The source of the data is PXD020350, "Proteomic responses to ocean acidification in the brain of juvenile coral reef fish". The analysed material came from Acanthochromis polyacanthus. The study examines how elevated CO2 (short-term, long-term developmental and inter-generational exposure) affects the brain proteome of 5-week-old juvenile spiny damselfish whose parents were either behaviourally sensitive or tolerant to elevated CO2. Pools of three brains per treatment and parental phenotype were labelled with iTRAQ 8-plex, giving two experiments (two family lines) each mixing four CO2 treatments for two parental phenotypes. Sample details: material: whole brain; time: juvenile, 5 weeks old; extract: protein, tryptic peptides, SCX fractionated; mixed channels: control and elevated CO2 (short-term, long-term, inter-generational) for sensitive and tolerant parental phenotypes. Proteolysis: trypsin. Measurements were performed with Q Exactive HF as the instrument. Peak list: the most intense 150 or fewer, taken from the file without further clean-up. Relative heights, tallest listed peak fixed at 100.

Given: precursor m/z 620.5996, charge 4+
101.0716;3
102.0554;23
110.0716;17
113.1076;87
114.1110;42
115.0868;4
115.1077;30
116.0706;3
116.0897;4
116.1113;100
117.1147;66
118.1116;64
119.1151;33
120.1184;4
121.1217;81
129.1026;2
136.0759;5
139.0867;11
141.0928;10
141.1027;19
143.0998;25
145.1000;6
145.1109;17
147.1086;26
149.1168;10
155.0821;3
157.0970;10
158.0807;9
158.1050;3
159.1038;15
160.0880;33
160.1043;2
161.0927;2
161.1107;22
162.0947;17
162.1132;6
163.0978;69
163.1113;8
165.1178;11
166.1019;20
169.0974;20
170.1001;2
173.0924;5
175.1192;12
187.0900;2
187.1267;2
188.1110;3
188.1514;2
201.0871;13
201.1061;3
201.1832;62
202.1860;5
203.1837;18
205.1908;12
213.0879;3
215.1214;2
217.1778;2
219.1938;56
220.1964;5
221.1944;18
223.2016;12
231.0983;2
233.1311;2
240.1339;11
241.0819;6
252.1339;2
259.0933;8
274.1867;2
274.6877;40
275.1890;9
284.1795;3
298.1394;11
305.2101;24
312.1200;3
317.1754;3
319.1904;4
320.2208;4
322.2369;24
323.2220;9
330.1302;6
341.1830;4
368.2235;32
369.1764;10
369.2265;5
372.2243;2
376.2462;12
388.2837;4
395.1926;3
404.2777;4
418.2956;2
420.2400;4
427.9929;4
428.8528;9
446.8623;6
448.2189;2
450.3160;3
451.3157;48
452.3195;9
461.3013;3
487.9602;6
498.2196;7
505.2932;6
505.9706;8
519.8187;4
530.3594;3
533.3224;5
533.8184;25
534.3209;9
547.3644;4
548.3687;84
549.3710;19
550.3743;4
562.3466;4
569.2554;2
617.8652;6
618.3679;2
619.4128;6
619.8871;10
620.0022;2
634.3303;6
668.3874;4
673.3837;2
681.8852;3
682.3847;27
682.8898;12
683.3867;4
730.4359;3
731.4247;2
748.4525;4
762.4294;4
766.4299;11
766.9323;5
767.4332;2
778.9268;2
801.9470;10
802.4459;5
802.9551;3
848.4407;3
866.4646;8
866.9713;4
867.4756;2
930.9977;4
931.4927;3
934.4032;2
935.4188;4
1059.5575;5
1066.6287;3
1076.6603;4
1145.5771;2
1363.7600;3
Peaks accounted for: 451.3157 y(1) +K[iTRAQ8plex], 548.3687 y(2) +P, 274.6877 y(2)^2+, 748.4525 y(4) +EA, 376.2462 b(1) +[iTRAQ8plex]-A, 505.2932 b(2) +E, 634.3303 b(3) +E, 1066.6287 b(4) +K[iTRAQ8plex], 533.8184 b(4)^2+, 617.8652 b(6)^2+ +PA, 1363.7600 b(7) +E, 682.3847 b(7)^2+, 766.4299 b(9)^2+ +PA, 801.9470 b(10)^2+ +A, 866.4646 b(11)^2+ +E, 930.9977 b(12)^2+ +E, 530.3594 y(2)-18, 730.4359 y(4)-18, 731.4247 y(4)-17, 673.3837 b(7)-18^2+, 240.1339 PAA internal, 298.1394 PAE internal, 312.1200 AEE-18 internal, 330.1302 AEE internal, 369.1764 AEPA internal, 395.1926 PAEP internal, 498.2196 PAAEE internal, 569.2554 PAAEEA internal, 102.0554 imm(E), 305.2101 whole tag, 113.1076 reporter, 114.1110 reporter, 115.1077 reporter, 116.1113 reporter, 117.1147 reporter, 118.1116 reporter, 119.1151 reporter, 120.1184 reporter, 121.1217 reporter, 275.1890 y(2)^2+ 13C, 452.3195 y(1) 13C, 534.3209 b(4)^2+ 13C, 549.3710 y(2) 13C, 550.3743 y(2) 13C2, 618.3679 b(6)^2+ 13C, 682.8898 b(7)^2+ 13C, 683.3867 b(7)^2+ 13C2, 766.9323 b(9)^2+ 13C, 767.4332 b(9)^2+ 13C2, 802.4459 b(10)^2+ 13C, 866.9713 b(11)^2+ 13C, 867.4756 b(11)^2+ 13C2, 931.4927 b(12)^2+ 13C
Peptide candidates:
1. [iTRAQ8plex]-AEEK[iTRAQ8plex]PAEPAAEEAPK[iTRAQ8plex] - 99%
Mods: an iTRAQ 8-plex tag on the N-terminus, an iTRAQ 8-plex tag on K4 and an iTRAQ 8-plex tag on K15
Elemental formula: C88[13C]21H179N26[15N]3O35
Explained intensity: 53%
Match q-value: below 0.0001
Source protein: Myristoylated alanine-rich C-kinase substrate (A0A3Q1FGA3)
Protein positions: 231-245
Organism: Acanthochromis polyacanthus
Order taken from the database: P5-A6, P8-A9